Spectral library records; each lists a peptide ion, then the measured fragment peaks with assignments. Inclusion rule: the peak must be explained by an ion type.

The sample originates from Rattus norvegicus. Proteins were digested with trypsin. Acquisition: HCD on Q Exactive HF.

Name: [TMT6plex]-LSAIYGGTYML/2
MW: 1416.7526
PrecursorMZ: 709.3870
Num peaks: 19
104.053 29 M immonium
136.076 100 Y immonium
221.093 2 YG internal
230.171 8 whole tag
263.142 14 y2
267.116 8 YM-CO internal
295.111 3 YM internal
430.290 3 b2
501.324 13 b3
614.409 40 b4
777.472 19 b5
834.495 9 b6
891.516 14 b7
964.569 6 a8
974.553 29 b8-H2O
992.558 27 b8
1127.629 3 a9
1137.618 6 b9-H2O
1155.629 7 b9
Posterior probability: 99%